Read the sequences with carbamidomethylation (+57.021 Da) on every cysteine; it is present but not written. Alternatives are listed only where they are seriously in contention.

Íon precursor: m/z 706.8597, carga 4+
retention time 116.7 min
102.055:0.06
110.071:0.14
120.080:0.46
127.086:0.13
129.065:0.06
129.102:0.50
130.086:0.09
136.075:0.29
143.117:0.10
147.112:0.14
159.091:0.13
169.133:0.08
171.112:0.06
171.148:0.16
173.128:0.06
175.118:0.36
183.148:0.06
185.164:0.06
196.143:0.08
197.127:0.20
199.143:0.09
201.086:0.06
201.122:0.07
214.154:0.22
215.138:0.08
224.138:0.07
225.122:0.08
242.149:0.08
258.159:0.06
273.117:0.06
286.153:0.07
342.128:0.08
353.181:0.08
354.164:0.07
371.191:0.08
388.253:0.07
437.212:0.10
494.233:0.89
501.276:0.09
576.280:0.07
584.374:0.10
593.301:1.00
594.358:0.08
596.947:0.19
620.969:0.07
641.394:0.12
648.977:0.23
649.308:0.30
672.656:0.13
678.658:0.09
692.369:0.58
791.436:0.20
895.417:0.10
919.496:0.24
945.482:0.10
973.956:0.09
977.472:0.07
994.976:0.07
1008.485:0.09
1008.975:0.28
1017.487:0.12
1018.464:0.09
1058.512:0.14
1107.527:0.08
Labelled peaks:
593.301 y5
494.233 y4
692.369 y6
120.080 Imm-F
175.118 y1
1008.975 b18-NH3(2+)
919.496 y9
214.154 a2
791.436 y7
171.148 internal-VV-CO
110.071 Imm-H
1017.487 b18(2+)
895.417 b15-NH3(2+)
143.117 internal-AV-CO
437.212 y3
199.143 internal-VV
501.276 y10-NH3(2+)
1008.485 b18-H2O(2+)
678.658 b18(3+)
353.181 b3-H2O
371.191 b3
594.358 b5-H2O
242.149 b2
225.122 b2-NH3
354.164 b3-NH3
224.138 b2-H2O
576.280 y5-NH3
129.065 internal-GA
273.117 y2-NH3
102.055 Imm-E
171.112 internal-AV
Best hit: QIELKPGFLM(ox)EHDHDVGAVVVGFDR - 0.90
Mods: oxidation on M10; Molecular formula: C126H194N34O38S; Calculated mass: 2823.4014 Da; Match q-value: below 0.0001; Observed mass: 2823.410 Da

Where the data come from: Experimental condition: organism: Arabidopsis thaliana; strain: Col-0; material: purified chloroplasts from rosette leaves; time: about 9 weeks after sowing; medium: potting mix, short day (10 h light); extract: PreOmics iST lysis, S-trap tryptic digest. Peptides were generated by digestion with trypsin. Acquired on Q Exactive HF with HCD.